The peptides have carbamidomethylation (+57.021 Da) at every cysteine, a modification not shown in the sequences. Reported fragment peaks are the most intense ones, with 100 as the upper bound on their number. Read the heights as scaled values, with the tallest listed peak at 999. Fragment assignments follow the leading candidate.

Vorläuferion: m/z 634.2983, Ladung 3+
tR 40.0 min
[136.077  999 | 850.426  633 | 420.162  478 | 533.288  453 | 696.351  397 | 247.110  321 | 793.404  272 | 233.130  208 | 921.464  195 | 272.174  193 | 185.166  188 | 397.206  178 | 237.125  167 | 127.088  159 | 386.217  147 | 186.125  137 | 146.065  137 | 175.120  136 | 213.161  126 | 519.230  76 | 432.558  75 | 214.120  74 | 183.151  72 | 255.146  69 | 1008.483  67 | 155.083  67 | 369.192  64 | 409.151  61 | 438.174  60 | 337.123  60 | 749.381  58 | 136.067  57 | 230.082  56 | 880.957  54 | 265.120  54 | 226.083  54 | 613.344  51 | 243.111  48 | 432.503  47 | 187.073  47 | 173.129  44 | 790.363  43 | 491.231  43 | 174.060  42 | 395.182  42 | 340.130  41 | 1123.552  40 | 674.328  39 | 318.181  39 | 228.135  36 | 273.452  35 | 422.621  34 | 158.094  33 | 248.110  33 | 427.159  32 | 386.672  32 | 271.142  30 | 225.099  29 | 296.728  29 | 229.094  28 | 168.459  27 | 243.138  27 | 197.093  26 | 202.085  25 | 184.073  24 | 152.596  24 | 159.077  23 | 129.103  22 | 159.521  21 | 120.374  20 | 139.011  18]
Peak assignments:
127.088	int(GP-CO)
136.077	imm(Y)
146.065	a(1)+
155.083	int(GP)
158.094	y(1)-NH3+
159.077	int(SA)
174.060	b(1)+
175.120	y(1)+
184.073	int(NS-H2O)
202.085	int(NS)
228.135	int(VQ)
229.094	int(NN)
237.125	int(YT-CO)
243.111	int(QN)
247.110	int(YT-H2O)
255.146	y(2)-NH3+
265.120	int(YT)
272.174	y(2)+
337.123	b(2)+
369.192	y(3)-NH3+
386.217	y(3)+
397.206	y(6)++
420.162	b(3)-H2O+
438.174	b(3)+
519.230	b(4)-H2O+
533.288	y(4)+
696.351	y(5)+
793.404	y(6)+
850.426	y(7)+
921.464	y(8)+
What it could be:
1) [Acetyl]-MYTVQNNSAGPYFNPR 0.99
Theoretical neutral mass: 1899.8574 Da | Precursor mass error: +8.2 ppm | Bonds covered: 11 of 15 | From protein: Zinc finger matrin-type protein 3 (ZMAT3, Q9HA38) | Neutral mass: 1899.873 Da

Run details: This sample is of Homo sapiens origin. Spectra were acquired by HCD fragmentation.